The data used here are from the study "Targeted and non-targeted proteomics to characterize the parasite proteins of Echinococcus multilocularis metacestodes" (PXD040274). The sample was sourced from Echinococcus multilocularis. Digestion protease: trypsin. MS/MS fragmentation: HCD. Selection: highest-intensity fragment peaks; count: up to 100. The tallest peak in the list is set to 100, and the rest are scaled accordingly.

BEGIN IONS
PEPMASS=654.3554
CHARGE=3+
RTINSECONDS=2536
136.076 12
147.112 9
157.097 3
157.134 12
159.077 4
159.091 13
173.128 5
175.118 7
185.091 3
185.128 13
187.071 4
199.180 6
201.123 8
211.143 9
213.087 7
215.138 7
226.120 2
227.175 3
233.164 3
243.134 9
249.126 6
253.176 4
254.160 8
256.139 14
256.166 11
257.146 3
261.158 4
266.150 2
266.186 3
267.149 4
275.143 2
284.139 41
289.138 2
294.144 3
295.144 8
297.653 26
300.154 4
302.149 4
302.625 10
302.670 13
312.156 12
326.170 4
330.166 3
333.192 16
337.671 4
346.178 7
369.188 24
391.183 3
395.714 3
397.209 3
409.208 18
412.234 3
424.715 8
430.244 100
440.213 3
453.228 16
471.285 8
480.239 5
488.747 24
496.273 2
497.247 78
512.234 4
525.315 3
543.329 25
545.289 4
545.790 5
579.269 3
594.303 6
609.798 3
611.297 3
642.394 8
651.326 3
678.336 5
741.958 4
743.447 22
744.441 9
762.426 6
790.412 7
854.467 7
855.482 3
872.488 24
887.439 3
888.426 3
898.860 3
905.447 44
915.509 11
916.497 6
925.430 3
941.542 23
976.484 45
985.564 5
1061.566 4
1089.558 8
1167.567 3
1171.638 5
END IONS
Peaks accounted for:
mz,ion
147.112,y1
333.192,y2
430.244,y3
543.329,y4
642.394,y5
743.447,y6
872.488,y7
985.564,y8
1171.638,y10
254.160,b2
369.188,b3
497.247,b4
249.126,b4²⁺
594.303,b5
297.653,b5²⁺
346.178,b6²⁺
790.412,b7
395.714,b7²⁺
905.447,b8
453.228,b8²⁺
976.484,b9
488.747,b9²⁺
1089.558,b10
545.289,b10²⁺
412.234,y3-H2O
525.315,y4-H2O
289.138,b5-NH3²⁺
337.671,b6-NH3²⁺
887.439,b8-H2O
888.426,b8-NH3
480.239,b9-NH3²⁺
651.326,b12-H2O²⁺
762.426,a7
1061.566,a10
157.134,int(AL-CO)
159.077,int(DA-CO)
173.128,int(TV-CO)
185.091,int(PD-CO)
185.128,int(AL)
187.071,int(DA)
201.123,int(TV)
211.143,int(LP)
213.087,int(PD)
215.138,int(LE-CO)
226.120,int(QP)
243.134,int(LE)
284.139,int(PW)
300.154,int(DAL)
312.156,int(PVD)
330.166,int(ETV)
409.208,int(PPVD)
496.273,int(PVDAL)
159.091,imm(W)
545.790,b10²⁺ isotope
Top candidate: RPDQPPVDALETVLPWK
How sure: 0.99
Competing matches: none found
Modifications: none; Molecular formula: C90H141N23O26; Monoisotopic mass: 1960.0418 Da; Precursor error: +1.3 ppm; Matched intensity: 75%; Bonds covered: 15 of 16; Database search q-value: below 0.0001; Source protein: Solute carrier family 13 (A0A0S4MJK8); Taxon: Echinococcus multilocularis; Order not shown by the fragments: R1-P2